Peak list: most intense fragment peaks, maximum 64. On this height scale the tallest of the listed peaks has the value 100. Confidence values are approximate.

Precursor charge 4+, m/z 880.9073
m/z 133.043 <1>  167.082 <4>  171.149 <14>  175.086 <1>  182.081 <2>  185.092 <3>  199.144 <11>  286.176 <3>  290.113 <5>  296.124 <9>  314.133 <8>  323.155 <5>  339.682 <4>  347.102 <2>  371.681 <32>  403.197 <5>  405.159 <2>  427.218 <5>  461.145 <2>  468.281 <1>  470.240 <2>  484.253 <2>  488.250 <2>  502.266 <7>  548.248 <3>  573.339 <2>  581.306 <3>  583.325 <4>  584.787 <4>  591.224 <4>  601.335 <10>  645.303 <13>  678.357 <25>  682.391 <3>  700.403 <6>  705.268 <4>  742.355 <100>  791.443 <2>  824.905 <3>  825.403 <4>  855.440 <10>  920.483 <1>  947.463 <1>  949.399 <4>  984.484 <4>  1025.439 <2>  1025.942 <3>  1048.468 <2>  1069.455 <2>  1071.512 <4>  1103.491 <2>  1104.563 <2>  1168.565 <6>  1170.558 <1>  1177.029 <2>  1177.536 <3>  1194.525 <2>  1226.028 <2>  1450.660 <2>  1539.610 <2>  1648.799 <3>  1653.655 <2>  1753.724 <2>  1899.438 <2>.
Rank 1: VVSW[+15.9949]LVSAEGSHPDPAPFC[+57.0215]ADNPSELPPPM[+15.9949]ER - 40%
Measured neutral mass: 3519.600 Da
Interpreted peaks:
y_4	548.248
y_5	645.303
y_5²⁺	323.155
y_6	742.355
y_6²⁺	371.681
y_7	855.440
y_8	984.484
y_9	1071.512
y_10	1168.565
y_10²⁺	584.787
b_2	199.144
b_3	286.176
b_4	488.250
b_5	601.335
b_6	700.403
b_16	1648.799
b_16²⁺	824.905
b_22²⁺	1177.029
y_4-CH4SO	484.253
y_5-CH4SO	581.306
y_6-CH4SO	678.357
y_6-CH4SO²⁺	339.682
y_7-CH4SO	791.443
y_8-CH4SO	920.483
y_10-CH4SO	1104.563
y_13-H2O	1450.660
b_4-H2O	470.240
b_5-H2O	583.325
b_6-H2O	682.391
a_2	171.149
a_5	573.339
int(PS-H2O)	167.082
int(PS)	185.092
int(SW[+15.9949])	290.113
int(PSE-H2O)	296.124
int(PSE)	314.133
int(C[+57.0215]AD)	347.102
int(SW[+15.9949]L)	403.197
int(PFC[+57.0215])	405.159
int(PSEL)	427.218
int(C[+57.0215]ADN)	461.145
int(VSW[+15.9949]L)	502.266
int(PFC[+57.0215]AD)	591.224
int(PFC[+57.0215]ADN)	705.268
immonium C(cam)	133.043
b_16²⁺ isotope	825.403
b_22²⁺ isotope	1177.536

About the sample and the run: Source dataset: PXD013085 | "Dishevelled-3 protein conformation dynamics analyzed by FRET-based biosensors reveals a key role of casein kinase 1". Derived from Homo sapiens. Experimental condition: strain: HEK293; material: immunoprecipitated FLAG-DVL3 gel band from cells; genotype: FLAG-DVL3 overexpression; extract: TiO2 phosphopeptide enrichment; method: nanoLC-MS/MS DDA HCD, 65 min gradient. Peptides were generated by digestion with trypsin. Fragmentation used: HCD.